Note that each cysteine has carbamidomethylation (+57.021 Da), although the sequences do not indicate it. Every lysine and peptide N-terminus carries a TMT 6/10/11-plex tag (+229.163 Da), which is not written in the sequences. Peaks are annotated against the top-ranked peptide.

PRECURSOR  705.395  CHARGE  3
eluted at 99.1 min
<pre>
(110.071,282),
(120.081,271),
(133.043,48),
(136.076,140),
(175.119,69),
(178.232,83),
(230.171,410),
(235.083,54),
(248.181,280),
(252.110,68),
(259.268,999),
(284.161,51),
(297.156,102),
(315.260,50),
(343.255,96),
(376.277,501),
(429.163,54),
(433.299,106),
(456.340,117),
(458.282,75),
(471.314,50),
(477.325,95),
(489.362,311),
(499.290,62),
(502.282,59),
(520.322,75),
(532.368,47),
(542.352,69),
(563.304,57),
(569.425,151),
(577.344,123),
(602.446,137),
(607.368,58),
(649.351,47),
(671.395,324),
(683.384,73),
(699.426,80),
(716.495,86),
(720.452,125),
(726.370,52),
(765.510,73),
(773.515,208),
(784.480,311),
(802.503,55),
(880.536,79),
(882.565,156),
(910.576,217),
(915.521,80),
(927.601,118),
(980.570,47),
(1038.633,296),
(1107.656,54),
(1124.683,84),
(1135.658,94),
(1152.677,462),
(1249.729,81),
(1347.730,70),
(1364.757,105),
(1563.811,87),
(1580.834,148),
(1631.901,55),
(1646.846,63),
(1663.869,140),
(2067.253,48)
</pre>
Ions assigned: 136.076 Imm-Y, 230.171 whole tag, 376.277 y1, 471.314 b3, 489.362 y2, 542.352 b4, 602.446 y3, 671.395 b5, 765.510 y4, 784.480 b6, 880.536 y5, 915.521 b7, 1135.658 y8-CH4SO
Potential peptides:
- AGIAEIMTAM[+15.9949]DYLIK (95%)
PTMs: oxidation on M10; Molecular formula: C89[13C]8H162N18[15N]2O27S2; Intensity explained: 28%; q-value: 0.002; Protein's organism: Bacillus subtilis; Observed mass: 2113.163 Da

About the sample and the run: The material is from Bacillus subtilis PY79. Sample conditions: strain: PY79; material: mature spores; extract: high pH reversed-phase peptide fraction; fraction: 6. The digest was prepared with trypsin. MS/MS acquired on Orbitrap Fusion.